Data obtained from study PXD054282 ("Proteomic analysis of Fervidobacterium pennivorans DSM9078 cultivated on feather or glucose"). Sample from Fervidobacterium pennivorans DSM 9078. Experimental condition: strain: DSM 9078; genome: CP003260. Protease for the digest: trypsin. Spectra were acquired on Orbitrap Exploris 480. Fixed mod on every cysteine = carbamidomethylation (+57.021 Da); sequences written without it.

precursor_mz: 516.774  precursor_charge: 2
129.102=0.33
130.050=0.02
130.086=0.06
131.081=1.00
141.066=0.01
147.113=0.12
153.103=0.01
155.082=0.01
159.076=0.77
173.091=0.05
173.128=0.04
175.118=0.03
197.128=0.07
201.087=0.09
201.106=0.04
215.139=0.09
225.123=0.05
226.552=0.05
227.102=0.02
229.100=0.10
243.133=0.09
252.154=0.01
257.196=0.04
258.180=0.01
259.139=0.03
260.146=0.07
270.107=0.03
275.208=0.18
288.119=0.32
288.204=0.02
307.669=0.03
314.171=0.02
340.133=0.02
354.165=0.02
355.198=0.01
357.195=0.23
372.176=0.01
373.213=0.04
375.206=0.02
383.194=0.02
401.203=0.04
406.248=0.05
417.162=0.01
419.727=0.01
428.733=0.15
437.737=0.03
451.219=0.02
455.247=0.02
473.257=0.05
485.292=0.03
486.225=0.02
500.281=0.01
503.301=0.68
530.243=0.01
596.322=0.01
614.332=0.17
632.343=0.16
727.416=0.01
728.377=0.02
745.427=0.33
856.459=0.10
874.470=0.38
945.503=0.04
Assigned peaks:
mz,ion
147.113,y1 +K
275.208,y2 +K
406.248,y3 +M
503.301,y4 +P
252.154,y4^2
632.343,y5 +E
745.427,y6 +L
373.213,y6^2
874.470,y7 +E
437.737,y7^2
945.503,y8 +A
473.257,y8^2
159.076,b2 +SA
288.119,b3 +E
401.203,b4 +L
530.243,b5 +E
129.102,y1-H2O
130.086,y1-NH3
257.196,y2-H2O
258.180,y2-NH3
485.292,y4-H2O
614.332,y5-H2O
307.669,y5-H2O^2
727.416,y6-H2O
856.459,y7-H2O
428.733,y7-H2O^2
141.066,b2-H2O
270.107,b3-H2O
383.194,b4-H2O
131.081,a2
173.091,internal-AE-CO
201.087,internal-AE
201.106,internal-PM-CO
215.139,internal-EL-CO
225.123,internal-EL-H2O
227.102,internal-EP
229.100,internal-PM
243.133,internal-EL
314.171,internal-AEL
354.165,internal-ELE-H2O
357.195,internal-PMK
372.176,internal-ELE
Best candidate: SAELEPMKK
P(correct): 99%
Not ruled out: none
Protein match: Uncharacterized protein (Ferpe_1343, H9UD27)
Location: 608-616
Neutral mass: 1031.533 Da
Cleavage: one end was not made by the enzyme